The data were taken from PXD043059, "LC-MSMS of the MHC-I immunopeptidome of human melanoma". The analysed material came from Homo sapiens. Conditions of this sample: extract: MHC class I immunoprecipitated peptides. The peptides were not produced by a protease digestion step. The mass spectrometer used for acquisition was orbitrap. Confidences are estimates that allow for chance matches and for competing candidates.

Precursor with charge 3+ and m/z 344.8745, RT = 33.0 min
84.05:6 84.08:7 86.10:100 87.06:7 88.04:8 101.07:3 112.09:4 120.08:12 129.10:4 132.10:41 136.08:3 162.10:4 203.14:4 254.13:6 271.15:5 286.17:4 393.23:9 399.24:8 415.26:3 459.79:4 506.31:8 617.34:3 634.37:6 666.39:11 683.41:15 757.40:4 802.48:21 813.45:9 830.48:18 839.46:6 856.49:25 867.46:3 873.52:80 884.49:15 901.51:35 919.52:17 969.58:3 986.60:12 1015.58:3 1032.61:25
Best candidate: NRKQRFAL
Match confidence: secure
Competing matches: none found
Molecular formula: C45H77N17O11
Calculated mass: 1031.5988 Da
Precursor mass error: +2.7 ppm
Share of listed intensity explained: 77%
Taxon: Homo sapiens
Residues whose order the peaks leave open: none
Explained peaks:
132.10: y1
203.14: y2
506.31: y4
634.37: y5
459.79: y7^2+
271.15: b2
683.41: b5
830.48: b6
901.51: b7
617.34: y5-NH3
254.13: b2-NH3
813.45: b6-NH3
884.49: b7-NH3
87.06: a1
802.48: a6
873.52: a7
1032.61: parent
84.05: immonium Q-NH3
84.08: immonium K-NH3
86.10: immonium L/I
101.07: immonium Q
112.09: immonium R-NH3
120.08: immonium F